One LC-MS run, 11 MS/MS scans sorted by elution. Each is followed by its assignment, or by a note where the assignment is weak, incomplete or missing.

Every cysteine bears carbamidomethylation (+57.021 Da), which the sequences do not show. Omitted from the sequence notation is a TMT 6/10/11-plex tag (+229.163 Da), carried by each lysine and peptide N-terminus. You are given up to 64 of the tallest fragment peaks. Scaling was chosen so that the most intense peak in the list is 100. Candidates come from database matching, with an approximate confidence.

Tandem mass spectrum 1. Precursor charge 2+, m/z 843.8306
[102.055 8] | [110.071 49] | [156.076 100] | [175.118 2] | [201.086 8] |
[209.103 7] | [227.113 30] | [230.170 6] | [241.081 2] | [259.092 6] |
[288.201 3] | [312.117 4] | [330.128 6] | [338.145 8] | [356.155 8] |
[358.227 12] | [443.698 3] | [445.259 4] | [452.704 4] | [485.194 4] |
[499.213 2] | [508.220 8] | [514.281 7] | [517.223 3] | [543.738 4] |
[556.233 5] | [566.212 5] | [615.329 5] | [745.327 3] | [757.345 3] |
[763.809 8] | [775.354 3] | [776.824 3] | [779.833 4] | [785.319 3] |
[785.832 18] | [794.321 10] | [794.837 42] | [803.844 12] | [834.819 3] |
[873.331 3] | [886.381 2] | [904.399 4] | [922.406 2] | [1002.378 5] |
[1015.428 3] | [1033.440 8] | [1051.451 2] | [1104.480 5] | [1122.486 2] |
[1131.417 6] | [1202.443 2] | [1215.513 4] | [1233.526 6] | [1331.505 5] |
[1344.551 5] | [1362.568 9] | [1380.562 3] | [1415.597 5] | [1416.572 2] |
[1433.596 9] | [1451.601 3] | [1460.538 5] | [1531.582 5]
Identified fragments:
156.076: y1
110.071: immonium H
794.837: precursor-H3PO4++
227.113: y2
358.227: b1
1362.568: b10-H3PO4
1433.596: b11-H3PO4
356.155: y3
338.145: y3-H2O
1033.440: b7-H3PO4
102.055: immonium E
201.086: internal EA
514.281: b3-H3PO4
209.103: y2-H2O
1233.526: b9-H3PO4
330.128: internal EEA
230.170: tag ion
259.092: internal EE
1131.417: b7
1531.582: b11
556.233: y5
1002.378: b6
1460.538: b10
1104.480: b8-H3PO4
1331.505: b9
615.329: b4-H3PO4
445.259: b2
904.399: b6-H3PO4
485.194: y4
312.117: internal EEA-H2O
873.331: b5
775.354: b5-H3PO4
834.819: precursor-H2O++
241.081: internal EE-H2O
Possible sequences:
- QSS[+79.9663]TCEEAEEAH	0.90
- QSST[+79.9663]CEEAEEAH	0.10
From protein: Protein NOXP20 isoform X1 (fam114a1, A0A8M3B814)
Peptide ends: one end was not made by the enzyme

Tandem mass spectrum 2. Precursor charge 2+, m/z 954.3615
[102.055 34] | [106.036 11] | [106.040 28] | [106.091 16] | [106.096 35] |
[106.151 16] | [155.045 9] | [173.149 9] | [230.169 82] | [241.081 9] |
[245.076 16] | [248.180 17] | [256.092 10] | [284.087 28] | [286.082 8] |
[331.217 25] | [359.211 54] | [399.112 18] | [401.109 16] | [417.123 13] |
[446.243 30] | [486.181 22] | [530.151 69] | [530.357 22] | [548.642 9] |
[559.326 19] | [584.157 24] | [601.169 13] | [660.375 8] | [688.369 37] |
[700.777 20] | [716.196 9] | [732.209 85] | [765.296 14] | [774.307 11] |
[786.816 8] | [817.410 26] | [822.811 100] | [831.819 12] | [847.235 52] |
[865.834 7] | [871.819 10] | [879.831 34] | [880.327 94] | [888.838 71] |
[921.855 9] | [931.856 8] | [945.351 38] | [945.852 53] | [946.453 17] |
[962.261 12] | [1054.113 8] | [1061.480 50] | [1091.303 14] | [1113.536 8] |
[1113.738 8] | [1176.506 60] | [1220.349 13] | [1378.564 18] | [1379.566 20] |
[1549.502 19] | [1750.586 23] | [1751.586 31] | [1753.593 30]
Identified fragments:
732.209: y6
230.169: tag ion
530.151: y4
1176.506: b8
359.211: b1
945.852: precursor-NH3++
847.235: y7
1061.480: b7
945.351: precursor-H2O++
688.369: b4
102.055: immonium E
446.243: b2
817.410: b5
331.217: a1
1379.566: b10 13C
559.326: b3
1549.502: y13
1378.564: b10
946.453: b6
245.076: internal ED
401.109: y3
1091.303: y9
1220.349: y10
962.261: y8
660.375: a4
Possible sequences:
- ESLEEEDDSDEDNM + a sodium ion in place of a proton (+21.982 Da) (site open)	0.90
From protein: Proteasome subunit alpha type (psma3, Q4V918)

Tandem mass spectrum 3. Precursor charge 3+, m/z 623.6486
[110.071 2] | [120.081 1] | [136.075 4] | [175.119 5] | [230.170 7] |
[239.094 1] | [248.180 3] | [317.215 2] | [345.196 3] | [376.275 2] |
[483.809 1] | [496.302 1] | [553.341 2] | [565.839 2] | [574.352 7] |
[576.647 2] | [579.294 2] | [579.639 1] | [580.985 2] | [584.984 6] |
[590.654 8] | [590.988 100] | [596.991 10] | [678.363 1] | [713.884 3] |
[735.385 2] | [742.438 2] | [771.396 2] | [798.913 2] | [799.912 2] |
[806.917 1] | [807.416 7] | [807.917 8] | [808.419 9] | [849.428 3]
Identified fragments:
590.988: precursor-H3PO4+++
230.170: tag ion
175.119: y1
136.075: immonium Y
713.884: y11-H3PO4++
345.196: b1
849.428: b6
579.294: b3
735.385: b5
317.215: y3++
678.363: b4
120.081: immonium F
Possible sequences:
- DFSVGNYGS[+79.9663]TKR	0.75

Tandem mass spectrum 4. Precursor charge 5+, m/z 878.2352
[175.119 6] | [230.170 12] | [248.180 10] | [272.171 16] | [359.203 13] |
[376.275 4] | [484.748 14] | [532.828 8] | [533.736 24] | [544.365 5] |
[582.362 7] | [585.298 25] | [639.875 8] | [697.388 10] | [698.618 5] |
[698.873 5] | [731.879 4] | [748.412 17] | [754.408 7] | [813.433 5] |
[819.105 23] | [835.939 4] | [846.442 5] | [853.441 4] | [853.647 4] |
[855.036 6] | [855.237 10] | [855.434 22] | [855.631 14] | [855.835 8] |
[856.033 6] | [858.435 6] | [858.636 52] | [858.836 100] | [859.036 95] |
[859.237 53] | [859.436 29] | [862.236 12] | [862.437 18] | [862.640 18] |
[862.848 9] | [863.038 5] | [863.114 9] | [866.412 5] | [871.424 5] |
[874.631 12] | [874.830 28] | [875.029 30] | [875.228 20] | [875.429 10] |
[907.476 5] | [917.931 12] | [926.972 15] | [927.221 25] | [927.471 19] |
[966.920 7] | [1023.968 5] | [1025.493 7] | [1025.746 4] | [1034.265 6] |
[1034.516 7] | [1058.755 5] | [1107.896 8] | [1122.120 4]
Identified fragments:
858.836: precursor-H3PO4^5 13C2
859.036: precursor-H3PO4^5 13C3
858.636: precursor-H3PO4^5 13C
875.029: precursor-NH3^5 13C2
874.830: precursor-NH3^5 13C
585.298: y5
533.736: y9++
875.228: precursor-NH3^5 13C3
748.412: b13+++
272.171: y2
484.748: y9-H3PO4++
359.203: y3
230.170: tag ion
917.931: y18-H3PO4++
874.631: precursor-NH3^5
697.388: b8++
532.828: b5++
639.875: b7++
754.408: b9++
582.362: b6++
966.920: y18++
858.435: precursor-H3PO4^5
175.119: y1
835.939: b10++
1122.120: b13++
Possible sequences:
- KQTTFVDDNYNTKPNGHAAMIGNN[+0.9840]GT[+79.9663]RSPESPR as its M+1 isotope	0.85
From protein: Palm2 and akap2 fusion isoform X1 (palm2akap2, A0AB32U0R7)

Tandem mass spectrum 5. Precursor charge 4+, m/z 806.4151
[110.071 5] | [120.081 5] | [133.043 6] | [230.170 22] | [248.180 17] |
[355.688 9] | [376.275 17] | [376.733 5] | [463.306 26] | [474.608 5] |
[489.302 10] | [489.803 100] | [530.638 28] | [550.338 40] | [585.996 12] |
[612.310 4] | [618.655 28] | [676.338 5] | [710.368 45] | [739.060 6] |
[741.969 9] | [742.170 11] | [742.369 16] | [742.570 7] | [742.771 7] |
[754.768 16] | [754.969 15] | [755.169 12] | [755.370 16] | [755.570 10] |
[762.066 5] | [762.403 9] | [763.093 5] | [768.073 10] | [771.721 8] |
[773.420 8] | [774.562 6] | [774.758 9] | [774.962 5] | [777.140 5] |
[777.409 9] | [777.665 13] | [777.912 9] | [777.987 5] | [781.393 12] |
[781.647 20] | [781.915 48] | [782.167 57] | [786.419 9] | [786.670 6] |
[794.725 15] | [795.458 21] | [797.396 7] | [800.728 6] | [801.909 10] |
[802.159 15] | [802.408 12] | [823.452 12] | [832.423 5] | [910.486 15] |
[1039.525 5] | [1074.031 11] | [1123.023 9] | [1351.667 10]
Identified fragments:
489.803: b4++
782.167: precursor-H3PO4++++ 13C
781.915: precursor-H3PO4++++
710.368: y4
550.338: y3
463.306: y2
230.170: tag ion
795.458: b10-H3PO4++
376.275: y1
910.486: y6
802.159: precursor-NH3++++
823.452: y5
802.408: precursor-NH3++++ 13C
1074.031: y18-H3PO4++
1351.667: y10
801.909: precursor-H2O++++
1123.023: y18++
355.688: y4++
771.721: b16+++
133.043: immonium C(cam)
800.728: b17+++
1039.525: y7
676.338: y10++
Possible sequences:
- IKYN[+0.9840]T[+79.9663]EGRVSPSPSQESLCSSK	0.65
- IKYNTEGRVS[+79.9663]PSPSQESLCSSK as its M+1 isotope	0.15
- IKYNTEGRVSPS[+79.9663]PSQESLCSSK as its M+1 isotope	0.10
From protein: WD repeat-containing protein 44 isoform X1 (wdr44, A0AC58JKE7)

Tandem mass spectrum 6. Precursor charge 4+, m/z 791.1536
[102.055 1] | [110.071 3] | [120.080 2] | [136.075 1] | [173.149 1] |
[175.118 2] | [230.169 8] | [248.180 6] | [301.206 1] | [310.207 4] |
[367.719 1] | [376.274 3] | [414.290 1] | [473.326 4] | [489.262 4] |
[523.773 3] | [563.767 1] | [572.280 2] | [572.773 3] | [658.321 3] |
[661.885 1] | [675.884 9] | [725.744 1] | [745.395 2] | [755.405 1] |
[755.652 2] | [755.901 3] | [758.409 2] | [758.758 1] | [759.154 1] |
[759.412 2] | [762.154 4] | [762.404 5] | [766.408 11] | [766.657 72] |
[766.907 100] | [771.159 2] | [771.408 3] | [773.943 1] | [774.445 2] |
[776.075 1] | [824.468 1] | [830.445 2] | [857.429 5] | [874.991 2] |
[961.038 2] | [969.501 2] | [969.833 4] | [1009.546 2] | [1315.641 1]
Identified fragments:
766.907: precursor-H3PO4++++ 13C
766.657: precursor-H3PO4++++
675.884: b8++
230.169: tag ion
857.429: y15-H3PO4++
310.207: y3++
489.262: y7++
523.773: y8-H3PO4++
658.321: y11-H3PO4++
175.118: y1
1009.546: b15++
874.991: b12++
830.445: b6
774.445: b10++ 13C
824.468: b11++
301.206: b1
102.055: immonium E
367.719: y4++
773.943: b10++
1315.641: y11-H3PO4
136.075: immonium Y
414.290: b2
Possible sequences:
- ALTGEEYKPVTTPGN[+0.9840]S[+79.9663]GGEDKSR	0.90
From protein: Bifunctional glutamate/proline--tRNA ligase (eprs1, A0A8M3ARK1)

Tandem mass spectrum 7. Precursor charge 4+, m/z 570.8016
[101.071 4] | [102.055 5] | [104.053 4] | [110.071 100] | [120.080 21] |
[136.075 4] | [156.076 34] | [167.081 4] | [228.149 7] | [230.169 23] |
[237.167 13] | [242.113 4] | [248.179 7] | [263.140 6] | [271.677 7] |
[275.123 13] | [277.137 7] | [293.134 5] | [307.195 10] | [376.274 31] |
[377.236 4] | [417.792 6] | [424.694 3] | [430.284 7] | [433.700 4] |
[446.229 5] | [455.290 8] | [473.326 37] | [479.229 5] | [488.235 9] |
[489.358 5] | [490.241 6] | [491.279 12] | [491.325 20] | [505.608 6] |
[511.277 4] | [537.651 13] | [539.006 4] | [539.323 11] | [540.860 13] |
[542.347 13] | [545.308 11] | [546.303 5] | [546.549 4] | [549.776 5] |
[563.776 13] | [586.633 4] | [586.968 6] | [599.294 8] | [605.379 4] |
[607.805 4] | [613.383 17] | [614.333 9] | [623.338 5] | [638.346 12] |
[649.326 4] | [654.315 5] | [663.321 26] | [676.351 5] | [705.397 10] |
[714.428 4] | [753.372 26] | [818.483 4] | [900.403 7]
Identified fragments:
110.071: immonium H
156.076: y1
663.321: b9++
230.169: tag ion
120.080: immonium F
563.776: b7++
275.123: y2-H2O
705.397: y6
488.235: b10+++
614.333: b9-H3PO4++
455.290: b2-H3PO4
599.294: b8++
277.137: b2++
228.149: b2-H3PO4++
490.241: b6++
546.303: precursor-H3PO4++++
654.315: b9-H2O++
102.055: immonium E
293.134: y2
546.549: precursor-H3PO4++++ 13C
101.071: immonium Q
433.700: b5++
818.483: y7
424.694: b5-H2O++
Possible sequences:
- RS[+79.9663]PSELFAQHIVTIVHH	0.98
From protein: Thyroid hormone receptor-associated protein 3b isoform X1 (thrap3b, A0AB32TCL0)
Peptide ends: one end was not made by the enzyme

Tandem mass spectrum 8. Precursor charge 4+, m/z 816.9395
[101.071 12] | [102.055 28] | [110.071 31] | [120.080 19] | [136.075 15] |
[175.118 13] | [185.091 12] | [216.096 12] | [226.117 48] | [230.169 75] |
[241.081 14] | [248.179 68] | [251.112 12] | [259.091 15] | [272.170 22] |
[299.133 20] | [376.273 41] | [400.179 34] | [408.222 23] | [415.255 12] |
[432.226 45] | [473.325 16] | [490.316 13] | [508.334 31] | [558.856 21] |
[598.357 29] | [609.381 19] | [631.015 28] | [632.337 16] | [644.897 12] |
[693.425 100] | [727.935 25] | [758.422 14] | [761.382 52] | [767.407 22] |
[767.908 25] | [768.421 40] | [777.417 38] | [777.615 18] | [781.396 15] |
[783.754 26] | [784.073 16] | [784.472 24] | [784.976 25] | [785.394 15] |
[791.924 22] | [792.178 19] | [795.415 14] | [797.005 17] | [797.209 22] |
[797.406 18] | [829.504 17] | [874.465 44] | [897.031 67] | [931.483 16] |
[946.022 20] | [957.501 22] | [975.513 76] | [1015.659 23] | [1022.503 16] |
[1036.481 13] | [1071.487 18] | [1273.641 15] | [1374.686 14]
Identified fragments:
693.425: y9++
975.513: b7
230.169: tag ion
897.031: y13-H3PO4++
761.382: b5
226.117: internal PQ
432.226: b2
874.465: b6
376.273: y1
400.179: internal TPSN
508.334: y5++
102.055: immonium E
631.015: y13+++
784.976: y11-H3PO4++ 13C
727.935: y10-H3PO4++
784.472: y11-H3PO4++
1015.659: y5
957.501: b7-H2O
558.856: y6++
946.022: y13++
299.133: internal PSN
609.381: y7++
632.337: b4
1273.641: b10
1374.686: b11
644.897: y8++
216.096: internal NT
185.091: internal PS
101.071: immonium Q
Possible sequences:
- SN[+0.9840]SLELTPSNTPQLS[+79.9663]PATTPANKK	0.90
From protein: GTPase-activating protein and VPS9 domain-containing protein 1 (gapvd1, A0A8M3B237)

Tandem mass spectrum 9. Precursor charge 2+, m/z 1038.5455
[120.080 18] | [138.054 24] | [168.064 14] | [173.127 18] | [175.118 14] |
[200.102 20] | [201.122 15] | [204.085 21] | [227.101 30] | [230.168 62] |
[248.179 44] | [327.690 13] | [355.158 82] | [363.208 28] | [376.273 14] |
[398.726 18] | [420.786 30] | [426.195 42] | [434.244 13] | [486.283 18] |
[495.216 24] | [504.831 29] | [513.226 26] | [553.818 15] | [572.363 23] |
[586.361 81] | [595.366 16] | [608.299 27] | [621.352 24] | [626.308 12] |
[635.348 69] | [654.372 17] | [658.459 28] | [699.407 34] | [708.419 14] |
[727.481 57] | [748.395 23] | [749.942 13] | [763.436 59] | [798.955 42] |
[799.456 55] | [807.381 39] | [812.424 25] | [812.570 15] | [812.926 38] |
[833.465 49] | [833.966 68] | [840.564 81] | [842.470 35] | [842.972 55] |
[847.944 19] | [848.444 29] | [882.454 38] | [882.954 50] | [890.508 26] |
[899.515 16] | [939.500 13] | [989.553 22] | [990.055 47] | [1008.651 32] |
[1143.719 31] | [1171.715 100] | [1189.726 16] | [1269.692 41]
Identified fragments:
1171.715: b7-H3PO4
355.158: internal PEQ
586.361: b7-H3PO4++
840.564: b4-H3PO4
635.348: b7++
230.168: tag ion
763.436: b10-H3PO4++
727.481: b3-H3PO4
842.972: b12-H3PO4++ 13C
799.456: b11-H3PO4++ 13C
882.954: b12-H2O++ 13C
990.055: precursor-H3PO4++ 13C
798.955: b11-H3PO4++
426.195: internal PEQA
1269.692: b7
807.381: y7
882.454: b12-H2O++
812.926: b10++ 13C
842.470: b12-H3PO4++
699.407: b9-H3PO4++
1008.651: b6-H3PO4
227.101: internal PE
848.444: b11++ 13C
658.459: b2
513.226: internal PEQAS
812.424: b10++
748.395: b9++
989.553: precursor-H3PO4++
200.102: internal QA
847.944: b11++
173.127: internal SL-CO
201.122: internal SL
626.308: internal PEQASL
Possible sequences:
- AKS[+79.9663]LPAYPEQASLY	0.99
From protein: Protein phosphatase 1 regulatory subunit 3G (si:ch211-152c8.5, A0A8M2B9X2)
Peptide ends: one end was not made by the enzyme

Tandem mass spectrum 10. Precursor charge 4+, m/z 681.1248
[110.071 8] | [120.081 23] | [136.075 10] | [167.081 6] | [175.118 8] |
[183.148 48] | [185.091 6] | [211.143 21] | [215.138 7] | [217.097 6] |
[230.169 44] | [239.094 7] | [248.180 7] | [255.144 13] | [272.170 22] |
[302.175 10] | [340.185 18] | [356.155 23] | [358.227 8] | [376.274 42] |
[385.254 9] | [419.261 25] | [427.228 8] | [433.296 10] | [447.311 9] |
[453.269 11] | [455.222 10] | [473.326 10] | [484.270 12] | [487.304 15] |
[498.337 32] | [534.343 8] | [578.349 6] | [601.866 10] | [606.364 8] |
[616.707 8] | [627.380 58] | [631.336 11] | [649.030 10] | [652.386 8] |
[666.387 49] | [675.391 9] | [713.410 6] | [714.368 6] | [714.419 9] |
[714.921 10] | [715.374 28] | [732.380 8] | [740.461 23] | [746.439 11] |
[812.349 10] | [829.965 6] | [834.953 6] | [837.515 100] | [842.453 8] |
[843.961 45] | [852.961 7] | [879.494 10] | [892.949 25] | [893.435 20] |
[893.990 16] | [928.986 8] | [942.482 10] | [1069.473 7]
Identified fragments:
837.515: y7
627.380: y5
666.387: b8-H3PO4++
183.148: internal PI-CO
843.961: b12-H3PO4++
230.169: tag ion
498.337: y4
715.374: b8++
419.261: y7++
892.949: b12++
356.155: internal PSGN
740.461: y6
120.081: immonium F
272.170: y2
211.143: internal PI
340.185: internal PIE
487.304: internal EK
255.144: y2-NH3
484.270: b3-H3PO4
453.269: internal PIEL
631.336: b4-H3PO4
812.349: b5-H2O
942.482: b13++
455.222: internal PSGNV
385.254: y3
175.118: y1
732.380: b5-H3PO4
358.227: b1
215.138: internal TI
167.081: internal PS-H2O
185.091: internal PS
Possible sequences:
- QGS[+79.9663]FTIEKPSGNVPIELIPR as its M+1 isotope	0.95
From protein: Centrosomal protein of 170 kDa isoform X1 (cep170aa, A0AC58H4C3)

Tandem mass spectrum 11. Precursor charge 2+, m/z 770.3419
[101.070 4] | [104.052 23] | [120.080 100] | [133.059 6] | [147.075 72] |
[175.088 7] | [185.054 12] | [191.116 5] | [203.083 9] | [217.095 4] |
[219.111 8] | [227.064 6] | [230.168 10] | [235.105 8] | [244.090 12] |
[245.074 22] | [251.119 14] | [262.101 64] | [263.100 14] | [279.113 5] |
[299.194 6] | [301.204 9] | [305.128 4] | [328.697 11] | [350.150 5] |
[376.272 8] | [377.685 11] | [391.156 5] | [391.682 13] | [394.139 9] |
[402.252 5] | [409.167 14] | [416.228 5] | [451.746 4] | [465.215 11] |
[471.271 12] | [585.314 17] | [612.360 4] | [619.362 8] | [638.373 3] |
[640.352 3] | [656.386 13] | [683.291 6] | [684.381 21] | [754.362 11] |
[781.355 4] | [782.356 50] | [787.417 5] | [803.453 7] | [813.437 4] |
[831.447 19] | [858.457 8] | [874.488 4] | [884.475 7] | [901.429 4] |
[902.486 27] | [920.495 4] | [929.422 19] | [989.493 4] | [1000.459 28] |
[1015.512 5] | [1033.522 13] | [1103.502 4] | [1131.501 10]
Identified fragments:
120.080: immonium F
147.075: y1
262.101: y2
782.356: b5
1000.459: b7
902.486: b7-H3PO4
104.052: immonium M
245.074: y2-NH3
684.381: b5-H3PO4
831.447: b6-H3PO4
929.422: b6
585.314: b4-H3PO4
263.100: internal FD
251.119: internal MF-CO
409.167: y3
1033.522: b8-H3PO4
471.271: b3-H3PO4
244.090: y2-H2O
754.362: a5
1131.501: b8
230.168: tag ion
203.083: internal AM
394.139: internal MFD
301.204: b1
219.111: internal FA
235.105: internal FD-CO
175.088: internal AM-CO
683.291: b4
402.252: b2
350.150: internal FAM
391.156: y3-H2O
191.116: internal FA-CO
279.113: internal MF
101.070: immonium Q
901.429: a6
1103.502: a8
Possible sequences:
- ATS[+79.9663]NVFAMFDQ	0.98
Peptide ends: one end was not made by the enzyme

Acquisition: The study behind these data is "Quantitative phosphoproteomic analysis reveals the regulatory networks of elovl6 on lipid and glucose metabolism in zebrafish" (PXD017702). The sample material stems from Danio rerio. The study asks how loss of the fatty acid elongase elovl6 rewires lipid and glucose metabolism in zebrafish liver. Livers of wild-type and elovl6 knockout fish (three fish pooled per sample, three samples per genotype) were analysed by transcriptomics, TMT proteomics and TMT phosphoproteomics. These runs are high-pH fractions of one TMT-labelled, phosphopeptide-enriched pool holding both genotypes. Experimental condition: material: liver; extract: IMAC phosphopeptide enrichment; tmt mix: wild type and elovl6 knockout livers. The proteins underwent trypsin digestion. Setup: Q Exactive Plus, HCD.